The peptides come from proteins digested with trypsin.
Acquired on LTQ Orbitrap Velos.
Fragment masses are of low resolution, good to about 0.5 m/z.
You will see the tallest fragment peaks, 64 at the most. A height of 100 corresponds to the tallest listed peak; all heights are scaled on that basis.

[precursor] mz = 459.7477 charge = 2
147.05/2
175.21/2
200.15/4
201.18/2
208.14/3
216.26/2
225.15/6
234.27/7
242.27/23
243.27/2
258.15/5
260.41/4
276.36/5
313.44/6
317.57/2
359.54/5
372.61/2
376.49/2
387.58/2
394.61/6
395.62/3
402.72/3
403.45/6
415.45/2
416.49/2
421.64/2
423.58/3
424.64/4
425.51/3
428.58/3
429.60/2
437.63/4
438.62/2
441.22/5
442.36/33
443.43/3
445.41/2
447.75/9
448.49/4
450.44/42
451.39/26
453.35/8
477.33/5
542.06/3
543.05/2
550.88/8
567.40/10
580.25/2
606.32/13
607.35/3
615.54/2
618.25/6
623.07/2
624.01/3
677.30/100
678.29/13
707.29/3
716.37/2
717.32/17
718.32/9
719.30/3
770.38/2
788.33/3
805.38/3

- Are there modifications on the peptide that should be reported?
  No reportable modification.

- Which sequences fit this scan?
  LQAETTQK
ID confidence: 99%
Other contenders: none

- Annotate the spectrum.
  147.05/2 [y1]
175.21/2 [?]
200.15/4 [?]
201.18/2 [?]
208.14/3 [?]
216.26/2 [?]
225.15/6 [b2-NH3]
234.27/7 [?]
242.27/23 [b2]
243.27/2 [?]
258.15/5 [?]
260.41/4 [?]
276.36/5 [?]
313.44/6 [?]
317.57/2 [?]
359.54/5 [?]
372.61/2 [?]
376.49/2 [?]
387.58/2 [?]
394.61/6 [?]
395.62/3 [?]
402.72/3 [?]
403.45/6 [?]
415.45/2 [?]
416.49/2 [?]
421.64/2 [?]
423.58/3 [?]
424.64/4 [?]
425.51/3 [?]
428.58/3 [?]
429.60/2 [?]
437.63/4 [?]
438.62/2 [?]
441.22/5 [?]
442.36/33 [b4]
443.43/3 [b4 iso1]
445.41/2 [?]
447.75/9 [?]
448.49/4 [?]
450.44/42 [p-H2O++]
451.39/26 [?]
453.35/8 [?]
477.33/5 [y4]
542.06/3 [?]
543.05/2 [?]
550.88/8 [?]
567.40/10 [?]
580.25/2 [?]
606.32/13 [y5]
607.35/3 [y5 iso1]
615.54/2 [?]
618.25/6 [?]
623.07/2 [?]
624.01/3 [?]
677.30/100 [y6]
678.29/13 [y6 iso1]
707.29/3 [?]
716.37/2 [?]
717.32/17 [?]
718.32/9 [?]
719.30/3 [?]
770.38/2 [?]
788.33/3 [?]
805.38/3 [?]

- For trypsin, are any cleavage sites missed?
  No missed sites.

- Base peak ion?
  Ion y6 is the peak at m/z 677.30: the last 6 residues (AETTQK), charge 1+.

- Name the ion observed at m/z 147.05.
  The m/z 147.05 peak is y1, meaning the last residue (K), charge 1+.